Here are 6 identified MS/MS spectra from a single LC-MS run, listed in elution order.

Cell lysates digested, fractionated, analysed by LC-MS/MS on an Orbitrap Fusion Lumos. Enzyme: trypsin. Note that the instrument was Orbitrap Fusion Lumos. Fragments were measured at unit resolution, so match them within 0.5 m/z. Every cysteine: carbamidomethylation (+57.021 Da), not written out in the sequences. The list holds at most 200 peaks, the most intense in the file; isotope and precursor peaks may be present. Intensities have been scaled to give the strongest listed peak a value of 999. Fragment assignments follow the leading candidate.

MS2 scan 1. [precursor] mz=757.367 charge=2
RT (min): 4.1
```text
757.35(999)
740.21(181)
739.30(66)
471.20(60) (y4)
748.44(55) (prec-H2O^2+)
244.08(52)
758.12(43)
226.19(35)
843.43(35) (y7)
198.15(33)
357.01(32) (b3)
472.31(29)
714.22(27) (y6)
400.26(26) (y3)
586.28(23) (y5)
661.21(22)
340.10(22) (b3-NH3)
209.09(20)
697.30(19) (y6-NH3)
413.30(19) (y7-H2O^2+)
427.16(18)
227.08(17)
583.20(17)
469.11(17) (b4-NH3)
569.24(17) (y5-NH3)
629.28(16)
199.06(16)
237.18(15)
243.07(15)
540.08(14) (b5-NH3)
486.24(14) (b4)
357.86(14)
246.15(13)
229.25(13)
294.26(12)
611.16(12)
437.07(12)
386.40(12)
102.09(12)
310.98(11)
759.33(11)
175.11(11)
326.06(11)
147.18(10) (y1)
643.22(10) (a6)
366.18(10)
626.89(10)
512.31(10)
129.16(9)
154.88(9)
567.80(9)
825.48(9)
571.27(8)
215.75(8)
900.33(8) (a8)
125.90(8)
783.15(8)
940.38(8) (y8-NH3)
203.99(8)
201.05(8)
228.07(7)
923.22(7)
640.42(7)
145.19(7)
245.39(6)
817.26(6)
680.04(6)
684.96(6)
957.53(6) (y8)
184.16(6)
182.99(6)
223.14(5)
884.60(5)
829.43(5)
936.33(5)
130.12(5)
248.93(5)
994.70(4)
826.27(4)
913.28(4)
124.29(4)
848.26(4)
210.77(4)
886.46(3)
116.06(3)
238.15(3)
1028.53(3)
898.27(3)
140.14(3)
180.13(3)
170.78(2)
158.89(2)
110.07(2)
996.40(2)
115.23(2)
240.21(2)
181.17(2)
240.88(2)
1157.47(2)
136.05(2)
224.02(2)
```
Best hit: QDLEANEQDARPK
Confidence in the match: 95%
Competing matches: none in contention
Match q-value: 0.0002

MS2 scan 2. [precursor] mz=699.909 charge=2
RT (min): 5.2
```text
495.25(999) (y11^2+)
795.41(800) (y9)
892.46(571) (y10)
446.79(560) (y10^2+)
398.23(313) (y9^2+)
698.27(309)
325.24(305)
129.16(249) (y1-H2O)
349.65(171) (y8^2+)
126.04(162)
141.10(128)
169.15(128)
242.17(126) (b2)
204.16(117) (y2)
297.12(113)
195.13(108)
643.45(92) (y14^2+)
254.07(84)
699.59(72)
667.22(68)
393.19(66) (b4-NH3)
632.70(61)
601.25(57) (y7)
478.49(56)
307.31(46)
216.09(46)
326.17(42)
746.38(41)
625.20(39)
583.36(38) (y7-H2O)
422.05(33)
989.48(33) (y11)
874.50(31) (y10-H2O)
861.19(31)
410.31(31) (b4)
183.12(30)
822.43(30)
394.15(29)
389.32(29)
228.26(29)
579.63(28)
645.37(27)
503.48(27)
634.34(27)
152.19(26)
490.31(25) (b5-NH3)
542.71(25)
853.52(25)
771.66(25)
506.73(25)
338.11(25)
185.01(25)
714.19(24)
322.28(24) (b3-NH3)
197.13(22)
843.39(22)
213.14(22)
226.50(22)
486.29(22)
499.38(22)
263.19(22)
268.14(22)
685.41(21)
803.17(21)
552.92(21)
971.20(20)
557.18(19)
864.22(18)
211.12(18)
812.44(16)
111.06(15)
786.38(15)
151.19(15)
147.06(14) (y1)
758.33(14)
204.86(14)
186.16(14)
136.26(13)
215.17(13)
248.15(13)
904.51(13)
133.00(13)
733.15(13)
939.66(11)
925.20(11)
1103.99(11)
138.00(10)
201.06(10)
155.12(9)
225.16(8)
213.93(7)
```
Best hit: LKPAPPPPPAASAGK
Confidence in the match: 99%
Competing matches: none in contention
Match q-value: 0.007

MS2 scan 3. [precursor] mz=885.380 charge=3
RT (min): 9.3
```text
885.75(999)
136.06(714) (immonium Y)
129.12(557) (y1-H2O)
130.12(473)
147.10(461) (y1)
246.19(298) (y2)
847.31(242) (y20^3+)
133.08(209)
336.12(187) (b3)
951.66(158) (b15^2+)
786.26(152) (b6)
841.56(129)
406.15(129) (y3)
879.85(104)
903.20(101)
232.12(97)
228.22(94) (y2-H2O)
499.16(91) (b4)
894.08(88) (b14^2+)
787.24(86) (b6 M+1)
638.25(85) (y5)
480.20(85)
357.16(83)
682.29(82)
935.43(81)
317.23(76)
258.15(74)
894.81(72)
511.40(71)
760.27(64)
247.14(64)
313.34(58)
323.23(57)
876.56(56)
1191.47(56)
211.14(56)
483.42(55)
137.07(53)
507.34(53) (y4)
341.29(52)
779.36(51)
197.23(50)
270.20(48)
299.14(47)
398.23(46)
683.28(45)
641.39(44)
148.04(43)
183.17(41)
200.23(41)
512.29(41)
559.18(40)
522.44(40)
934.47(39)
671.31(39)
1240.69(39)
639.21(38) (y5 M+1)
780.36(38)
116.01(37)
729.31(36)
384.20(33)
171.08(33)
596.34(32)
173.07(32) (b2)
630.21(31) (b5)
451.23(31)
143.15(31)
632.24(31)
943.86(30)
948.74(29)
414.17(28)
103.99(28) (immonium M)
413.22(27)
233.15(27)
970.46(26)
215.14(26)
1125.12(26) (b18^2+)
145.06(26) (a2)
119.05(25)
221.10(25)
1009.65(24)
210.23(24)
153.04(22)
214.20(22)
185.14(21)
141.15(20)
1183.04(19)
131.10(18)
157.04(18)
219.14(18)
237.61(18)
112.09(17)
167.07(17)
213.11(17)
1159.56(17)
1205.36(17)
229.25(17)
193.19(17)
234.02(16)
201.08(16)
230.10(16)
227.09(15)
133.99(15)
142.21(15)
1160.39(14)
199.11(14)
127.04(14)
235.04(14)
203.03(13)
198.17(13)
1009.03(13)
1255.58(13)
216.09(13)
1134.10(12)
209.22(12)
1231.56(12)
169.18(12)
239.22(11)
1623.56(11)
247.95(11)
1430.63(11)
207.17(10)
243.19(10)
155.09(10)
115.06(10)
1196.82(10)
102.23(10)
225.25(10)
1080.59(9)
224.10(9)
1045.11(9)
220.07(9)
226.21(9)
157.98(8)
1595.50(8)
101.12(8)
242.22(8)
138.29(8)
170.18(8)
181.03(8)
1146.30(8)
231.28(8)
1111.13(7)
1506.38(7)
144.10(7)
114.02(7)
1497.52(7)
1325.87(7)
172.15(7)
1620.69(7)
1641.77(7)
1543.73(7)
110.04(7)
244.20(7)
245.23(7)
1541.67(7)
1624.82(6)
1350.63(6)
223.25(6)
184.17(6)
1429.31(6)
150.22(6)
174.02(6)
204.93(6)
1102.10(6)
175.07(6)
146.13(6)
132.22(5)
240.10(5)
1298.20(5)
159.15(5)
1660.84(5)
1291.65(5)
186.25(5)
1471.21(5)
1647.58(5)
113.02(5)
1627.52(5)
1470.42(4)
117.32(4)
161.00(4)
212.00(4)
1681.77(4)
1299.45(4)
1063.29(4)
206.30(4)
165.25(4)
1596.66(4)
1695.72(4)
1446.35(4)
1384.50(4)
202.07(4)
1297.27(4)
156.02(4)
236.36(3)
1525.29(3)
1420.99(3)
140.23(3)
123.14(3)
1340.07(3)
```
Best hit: DGYYMRPCVLTNCRDDMTCVK
Confidence in the match: 99%
Competing matches: none in contention
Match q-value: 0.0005

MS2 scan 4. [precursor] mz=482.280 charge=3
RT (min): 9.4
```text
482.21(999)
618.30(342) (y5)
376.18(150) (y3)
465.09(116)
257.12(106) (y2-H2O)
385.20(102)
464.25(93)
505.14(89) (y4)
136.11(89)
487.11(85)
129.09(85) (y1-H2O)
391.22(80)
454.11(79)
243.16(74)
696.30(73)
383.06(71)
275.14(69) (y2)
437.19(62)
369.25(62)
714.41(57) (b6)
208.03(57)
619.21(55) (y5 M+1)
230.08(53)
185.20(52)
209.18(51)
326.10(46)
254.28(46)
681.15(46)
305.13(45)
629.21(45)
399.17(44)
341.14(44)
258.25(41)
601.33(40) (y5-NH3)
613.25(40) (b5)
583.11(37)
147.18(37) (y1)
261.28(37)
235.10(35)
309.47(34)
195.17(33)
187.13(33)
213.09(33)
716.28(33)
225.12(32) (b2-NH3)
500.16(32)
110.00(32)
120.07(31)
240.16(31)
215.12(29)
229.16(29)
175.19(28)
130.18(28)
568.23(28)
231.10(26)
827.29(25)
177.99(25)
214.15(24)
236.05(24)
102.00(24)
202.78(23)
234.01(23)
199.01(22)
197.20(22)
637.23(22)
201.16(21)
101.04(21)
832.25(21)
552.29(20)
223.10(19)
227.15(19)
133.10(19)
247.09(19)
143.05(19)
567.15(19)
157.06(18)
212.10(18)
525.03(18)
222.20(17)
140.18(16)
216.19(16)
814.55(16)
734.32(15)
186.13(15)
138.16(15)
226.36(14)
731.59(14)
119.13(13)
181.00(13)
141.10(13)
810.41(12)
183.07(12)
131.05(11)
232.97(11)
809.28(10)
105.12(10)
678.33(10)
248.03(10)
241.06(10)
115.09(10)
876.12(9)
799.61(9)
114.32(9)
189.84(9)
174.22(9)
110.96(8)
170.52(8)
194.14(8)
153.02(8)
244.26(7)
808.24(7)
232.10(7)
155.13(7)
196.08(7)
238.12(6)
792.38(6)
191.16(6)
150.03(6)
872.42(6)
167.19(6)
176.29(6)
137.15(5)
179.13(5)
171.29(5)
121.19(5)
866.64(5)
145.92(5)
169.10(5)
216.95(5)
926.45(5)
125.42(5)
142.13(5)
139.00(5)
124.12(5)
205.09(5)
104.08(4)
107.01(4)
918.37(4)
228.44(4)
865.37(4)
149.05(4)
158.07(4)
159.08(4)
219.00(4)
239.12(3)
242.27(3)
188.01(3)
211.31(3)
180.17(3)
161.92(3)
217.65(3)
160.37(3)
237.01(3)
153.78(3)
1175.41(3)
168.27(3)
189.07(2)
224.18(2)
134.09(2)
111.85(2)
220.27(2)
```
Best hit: IKELETILETQK
Confidence in the match: 99%
Competing matches: none in contention
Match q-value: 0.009

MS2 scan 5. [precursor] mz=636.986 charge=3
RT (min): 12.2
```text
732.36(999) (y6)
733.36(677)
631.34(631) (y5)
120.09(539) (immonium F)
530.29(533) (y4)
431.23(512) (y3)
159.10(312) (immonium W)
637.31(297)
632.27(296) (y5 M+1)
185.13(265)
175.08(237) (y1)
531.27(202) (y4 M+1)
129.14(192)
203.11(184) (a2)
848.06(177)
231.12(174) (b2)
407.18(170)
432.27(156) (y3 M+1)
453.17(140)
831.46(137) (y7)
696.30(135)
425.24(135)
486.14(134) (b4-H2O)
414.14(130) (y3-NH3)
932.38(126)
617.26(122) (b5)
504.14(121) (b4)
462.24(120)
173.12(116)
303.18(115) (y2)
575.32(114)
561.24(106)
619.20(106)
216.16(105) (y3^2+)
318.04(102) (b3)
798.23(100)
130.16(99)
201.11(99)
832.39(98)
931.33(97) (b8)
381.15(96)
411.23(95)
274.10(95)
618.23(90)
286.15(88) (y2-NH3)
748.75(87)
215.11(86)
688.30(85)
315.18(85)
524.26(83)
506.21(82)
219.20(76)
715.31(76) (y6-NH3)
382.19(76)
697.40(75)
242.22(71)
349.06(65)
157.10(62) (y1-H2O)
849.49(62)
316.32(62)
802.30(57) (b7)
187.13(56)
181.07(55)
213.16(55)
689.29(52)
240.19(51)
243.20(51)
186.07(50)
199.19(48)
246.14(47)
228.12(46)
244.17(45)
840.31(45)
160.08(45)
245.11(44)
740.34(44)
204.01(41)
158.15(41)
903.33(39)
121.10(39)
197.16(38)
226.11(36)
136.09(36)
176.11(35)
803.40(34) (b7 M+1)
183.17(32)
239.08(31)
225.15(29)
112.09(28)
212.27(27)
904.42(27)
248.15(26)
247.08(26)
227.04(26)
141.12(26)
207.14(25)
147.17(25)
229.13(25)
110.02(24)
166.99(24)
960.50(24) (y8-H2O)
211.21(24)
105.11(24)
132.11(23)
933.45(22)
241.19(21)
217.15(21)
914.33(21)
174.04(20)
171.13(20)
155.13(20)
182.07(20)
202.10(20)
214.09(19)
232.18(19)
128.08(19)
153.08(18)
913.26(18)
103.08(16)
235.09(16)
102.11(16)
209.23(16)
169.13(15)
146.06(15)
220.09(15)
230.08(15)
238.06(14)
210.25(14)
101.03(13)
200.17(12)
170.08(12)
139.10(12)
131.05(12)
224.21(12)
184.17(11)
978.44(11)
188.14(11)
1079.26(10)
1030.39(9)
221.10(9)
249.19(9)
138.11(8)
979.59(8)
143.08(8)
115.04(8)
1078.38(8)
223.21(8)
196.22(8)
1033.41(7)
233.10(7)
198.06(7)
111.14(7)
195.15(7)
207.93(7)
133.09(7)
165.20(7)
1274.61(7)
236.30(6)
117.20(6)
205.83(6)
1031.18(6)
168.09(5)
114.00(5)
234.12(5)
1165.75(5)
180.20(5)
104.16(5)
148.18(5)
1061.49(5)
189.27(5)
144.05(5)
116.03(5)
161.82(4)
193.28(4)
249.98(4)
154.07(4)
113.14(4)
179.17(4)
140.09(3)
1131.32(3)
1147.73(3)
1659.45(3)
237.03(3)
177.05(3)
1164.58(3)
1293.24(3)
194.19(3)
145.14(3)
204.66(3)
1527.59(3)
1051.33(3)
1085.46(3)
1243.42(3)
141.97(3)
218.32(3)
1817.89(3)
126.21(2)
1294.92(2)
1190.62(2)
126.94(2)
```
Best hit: DDSWLKGEFVTTVQQR
Confidence in the match: 99%
Competing matches: none in contention
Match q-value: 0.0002

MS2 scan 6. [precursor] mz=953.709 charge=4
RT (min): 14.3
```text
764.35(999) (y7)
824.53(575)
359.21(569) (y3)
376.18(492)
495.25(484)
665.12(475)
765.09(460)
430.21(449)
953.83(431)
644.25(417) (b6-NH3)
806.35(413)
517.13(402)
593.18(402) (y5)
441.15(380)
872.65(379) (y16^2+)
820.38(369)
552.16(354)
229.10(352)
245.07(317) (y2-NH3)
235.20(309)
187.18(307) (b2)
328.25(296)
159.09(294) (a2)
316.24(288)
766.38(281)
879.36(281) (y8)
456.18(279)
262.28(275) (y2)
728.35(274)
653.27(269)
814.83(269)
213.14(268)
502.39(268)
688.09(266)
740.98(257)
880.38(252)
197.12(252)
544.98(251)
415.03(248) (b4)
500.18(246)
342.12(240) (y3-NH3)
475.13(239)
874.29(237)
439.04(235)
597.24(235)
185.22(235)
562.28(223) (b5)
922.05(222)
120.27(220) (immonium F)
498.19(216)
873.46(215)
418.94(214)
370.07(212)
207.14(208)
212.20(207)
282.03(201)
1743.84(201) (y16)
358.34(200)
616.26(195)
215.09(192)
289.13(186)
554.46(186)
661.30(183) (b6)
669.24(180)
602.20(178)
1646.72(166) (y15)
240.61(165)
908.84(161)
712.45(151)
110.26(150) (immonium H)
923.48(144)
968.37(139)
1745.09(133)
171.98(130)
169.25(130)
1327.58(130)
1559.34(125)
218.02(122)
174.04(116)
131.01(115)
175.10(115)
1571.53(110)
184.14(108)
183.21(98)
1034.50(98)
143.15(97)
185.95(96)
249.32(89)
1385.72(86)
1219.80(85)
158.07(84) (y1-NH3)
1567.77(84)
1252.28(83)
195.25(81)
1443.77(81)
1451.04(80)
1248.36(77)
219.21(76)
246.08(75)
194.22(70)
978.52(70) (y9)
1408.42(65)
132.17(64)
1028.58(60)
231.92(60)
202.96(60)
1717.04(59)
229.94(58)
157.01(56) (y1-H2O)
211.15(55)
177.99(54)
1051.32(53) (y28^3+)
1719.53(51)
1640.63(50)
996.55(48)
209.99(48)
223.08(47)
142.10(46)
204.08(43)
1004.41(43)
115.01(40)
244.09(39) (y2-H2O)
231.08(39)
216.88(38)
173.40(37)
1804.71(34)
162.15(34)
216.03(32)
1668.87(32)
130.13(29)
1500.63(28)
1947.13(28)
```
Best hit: DANNFVLDEQTQQAPHLM[Oxidation]PPPFLVDVDGNPHPSR
Confidence in the match: 90%
Competing matches: none in contention
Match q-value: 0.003